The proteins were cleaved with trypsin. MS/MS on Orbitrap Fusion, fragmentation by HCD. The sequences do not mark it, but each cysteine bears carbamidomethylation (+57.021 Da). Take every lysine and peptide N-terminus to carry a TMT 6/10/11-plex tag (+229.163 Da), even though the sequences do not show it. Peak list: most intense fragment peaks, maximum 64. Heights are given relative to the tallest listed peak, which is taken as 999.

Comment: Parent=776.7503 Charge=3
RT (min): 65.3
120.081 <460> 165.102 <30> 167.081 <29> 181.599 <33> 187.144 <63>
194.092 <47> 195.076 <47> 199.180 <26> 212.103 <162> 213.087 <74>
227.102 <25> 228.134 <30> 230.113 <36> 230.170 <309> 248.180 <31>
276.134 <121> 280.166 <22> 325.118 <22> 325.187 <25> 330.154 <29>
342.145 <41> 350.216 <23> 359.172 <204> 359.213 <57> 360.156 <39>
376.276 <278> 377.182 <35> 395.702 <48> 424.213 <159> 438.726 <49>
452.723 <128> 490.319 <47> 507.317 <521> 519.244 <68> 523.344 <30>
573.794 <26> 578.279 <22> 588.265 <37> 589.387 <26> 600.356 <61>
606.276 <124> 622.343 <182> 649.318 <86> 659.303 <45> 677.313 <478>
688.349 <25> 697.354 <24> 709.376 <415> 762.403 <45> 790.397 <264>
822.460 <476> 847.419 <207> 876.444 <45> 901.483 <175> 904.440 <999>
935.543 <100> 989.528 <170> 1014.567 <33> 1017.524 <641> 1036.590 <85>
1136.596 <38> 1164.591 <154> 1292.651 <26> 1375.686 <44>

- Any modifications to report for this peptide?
  No modifications to list.

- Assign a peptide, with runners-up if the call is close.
  ECSALGGLFQTIISDMK
Chance of being right: 99%
Next best: none

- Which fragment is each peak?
  120.081 is immonium F | 212.103 is int(QT-H2O) | 228.134 is int(LGG) | 230.113 is int(QT) | 230.170 is intact tag | 276.134 is int(FQ) | 359.172 is int(FQT-H2O) | 359.213 is b1 | 376.276 is y1 | 377.182 is int(FQT) | 507.317 is y2 | 519.244 is b2 | 578.279 is a3 | 588.265 is b3-H2O | 606.276 is b3 | 622.343 is y3 | 649.318 is a4 | 659.303 is b4-H2O | 677.313 is b4 | 709.376 is y4 | 762.403 is a5 | 790.397 is b5 | 822.460 is y5 | 847.419 is b6 | 876.444 is a7 | 904.440 is b7 | 935.543 is y6 | 989.528 is a8 | 1017.524 is b8 | 1036.590 is y7 | 1136.596 is a9 | 1164.591 is b9 | 1292.651 is b10 | 1375.686 is b11-H2O
Probable co-eluting peptide: GLAEVSDIAEQVLNAVNK/3 at m/z 776.78, with 490.319 is y2 | 589.387 is y3 | 600.356 is b4 | 901.483 is b7 | 1014.567 is b8